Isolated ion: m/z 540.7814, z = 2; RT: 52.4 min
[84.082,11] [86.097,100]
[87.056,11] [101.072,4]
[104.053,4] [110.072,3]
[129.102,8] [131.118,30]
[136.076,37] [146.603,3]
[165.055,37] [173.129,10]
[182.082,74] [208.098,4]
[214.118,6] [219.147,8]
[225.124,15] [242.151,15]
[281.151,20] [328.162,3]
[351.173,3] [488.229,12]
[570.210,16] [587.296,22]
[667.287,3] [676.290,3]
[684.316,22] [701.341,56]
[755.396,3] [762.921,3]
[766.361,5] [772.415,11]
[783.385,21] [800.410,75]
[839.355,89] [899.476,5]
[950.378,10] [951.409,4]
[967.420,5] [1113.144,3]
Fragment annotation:
182.082: y1
281.151: y2
488.229: b4
587.296: b5
701.341: b6
351.173: b6++
800.410: b7
899.476: b8
684.316: b6-NH3
783.385: b7-NH3
772.415: a7
214.118: int. NV
328.162: int. NNV
84.082: imm(K-NH3)
87.056: imm(N)
104.053: imm(M)
136.076: imm(Y)
Sequence: KMNNVNVVY - secure
Modified residues: none
Precursor error: +4.5 ppm
Explained intensity: 51%
Backbone bonds with an ion: 5 of 8
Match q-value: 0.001
Protein match: Coiled-coil domain-containing protein 25 (CCDC25, Q86WR0)
Residues: 84-92
Organism: Homo sapiens
Order not shown by the fragments: K1-N4

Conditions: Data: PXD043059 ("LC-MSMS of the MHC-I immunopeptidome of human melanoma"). The origin of the sample is Homo sapiens. Recorded for this sample: extract: MHC class I immunoprecipitated peptides. The peptides were measured without protease digestion. Spectrometer: orbitrap.